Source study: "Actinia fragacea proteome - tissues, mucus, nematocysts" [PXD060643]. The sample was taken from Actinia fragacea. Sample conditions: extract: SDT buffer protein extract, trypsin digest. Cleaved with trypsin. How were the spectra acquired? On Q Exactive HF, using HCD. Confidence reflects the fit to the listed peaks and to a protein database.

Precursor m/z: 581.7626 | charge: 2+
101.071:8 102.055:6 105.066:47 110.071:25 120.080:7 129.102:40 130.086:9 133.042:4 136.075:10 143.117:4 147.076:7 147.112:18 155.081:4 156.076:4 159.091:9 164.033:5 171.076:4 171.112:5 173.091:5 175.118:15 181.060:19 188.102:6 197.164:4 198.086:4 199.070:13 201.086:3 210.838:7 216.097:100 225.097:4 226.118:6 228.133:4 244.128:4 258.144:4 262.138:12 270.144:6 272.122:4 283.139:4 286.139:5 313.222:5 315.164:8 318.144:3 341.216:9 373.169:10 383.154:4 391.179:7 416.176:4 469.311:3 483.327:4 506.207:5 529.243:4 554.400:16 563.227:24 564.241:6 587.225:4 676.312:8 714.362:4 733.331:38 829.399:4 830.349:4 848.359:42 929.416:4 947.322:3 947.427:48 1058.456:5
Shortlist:
1. SQVDGLGDEDK - 0.99
PTMs: none
Explained intensity: 62%
Bonds covered: 9 of 10
Source protein: Spectrin beta chain (LOC116290061, A0A6P8HCV3)
Measured neutral mass: 1161.511 Da
Interpreted peaks: 101.071 [Q immonium]; 102.055 [E immonium]; 129.102 [y1-H2O]; 130.086 [y1-NH3]; 143.117 [internal GL-CO]; 147.112 [y1]; 171.112 [internal GL]; 188.102 [a2]; 198.086 [b2-H2O]; 199.070 [b2-NH3]; 216.097 [b2]; 228.133 [internal QV]; 244.128 [y2-H2O]; 262.138 [y2]; 272.122 [internal VDG]; 286.139 [internal DGL]; 315.164 [b3]; 373.169 [y3-H2O]; 391.179 [y3]; 506.207 [y4]; 529.243 [y10-H2O^2+]; 563.227 [y5]; 676.312 [y6]; 733.331 [y7]; 830.349 [y8-H2O]; 848.359 [y8]; 929.416 [y9-H2O]; 947.427 [y9]; 1058.456 [y10-NH3]